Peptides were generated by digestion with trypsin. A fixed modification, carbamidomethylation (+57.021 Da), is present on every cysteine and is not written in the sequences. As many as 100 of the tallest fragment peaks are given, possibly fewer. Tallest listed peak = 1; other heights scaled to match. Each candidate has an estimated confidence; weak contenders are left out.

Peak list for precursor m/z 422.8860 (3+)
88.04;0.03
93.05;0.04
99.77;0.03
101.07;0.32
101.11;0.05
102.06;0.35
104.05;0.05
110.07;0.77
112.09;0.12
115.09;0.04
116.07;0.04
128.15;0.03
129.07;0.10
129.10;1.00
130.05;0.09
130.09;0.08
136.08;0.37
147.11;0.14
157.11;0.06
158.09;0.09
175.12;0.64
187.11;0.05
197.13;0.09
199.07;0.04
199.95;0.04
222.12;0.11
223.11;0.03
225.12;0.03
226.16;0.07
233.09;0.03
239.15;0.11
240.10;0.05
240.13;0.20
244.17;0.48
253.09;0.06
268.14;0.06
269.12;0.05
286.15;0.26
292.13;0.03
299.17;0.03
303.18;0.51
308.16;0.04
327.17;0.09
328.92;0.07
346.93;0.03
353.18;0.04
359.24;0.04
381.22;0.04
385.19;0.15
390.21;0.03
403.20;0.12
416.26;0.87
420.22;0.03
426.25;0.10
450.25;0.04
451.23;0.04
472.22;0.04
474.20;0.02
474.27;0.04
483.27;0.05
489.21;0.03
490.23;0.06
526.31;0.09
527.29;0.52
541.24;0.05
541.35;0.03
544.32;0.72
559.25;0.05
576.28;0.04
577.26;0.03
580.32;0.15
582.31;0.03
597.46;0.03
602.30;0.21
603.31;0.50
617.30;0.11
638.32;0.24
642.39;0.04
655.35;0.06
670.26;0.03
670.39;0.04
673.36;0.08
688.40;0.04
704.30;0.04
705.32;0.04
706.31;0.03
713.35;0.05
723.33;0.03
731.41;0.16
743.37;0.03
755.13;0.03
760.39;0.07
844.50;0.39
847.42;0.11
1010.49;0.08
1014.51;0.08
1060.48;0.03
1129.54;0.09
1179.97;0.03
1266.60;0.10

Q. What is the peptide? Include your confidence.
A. QKYSSEQLQR (99%)

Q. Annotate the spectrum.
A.
101.07	a1
101.11	immonium K
102.06	immonium E
112.09	immonium R-NH3
136.08	immonium Y
157.11	y1-H2O
158.09	y1-NH3
175.12	y1
239.15	b2-H2O
240.13	b2-NH3
286.15	y2-NH3
303.18	y2
403.20	b3-NH3
416.26	y3
420.22	b3
490.23	b4-NH3
526.31	y4-H2O
527.29	y4-NH3
544.32	y4
576.28	b5-H2O
577.26	b5-NH3
655.35	y5-H2O
673.36	y5
705.32	b6-H2O
706.31	b6-NH3
723.33	b6
743.37	y6-NH3
760.39	y6
847.42	y7
1010.49	y8

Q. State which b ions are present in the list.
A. b3 and b6.

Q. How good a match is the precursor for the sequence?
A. The mass error is -0.2 ppm, as the calculated m/z is 422.8861.

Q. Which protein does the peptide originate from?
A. Gynecophoral canal protein (A0A3Q0KVH0), residues 293 to 302 (not unique: other genes encoding it, 1).

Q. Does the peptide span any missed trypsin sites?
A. Cleavage was missed after K2, for a total of 1.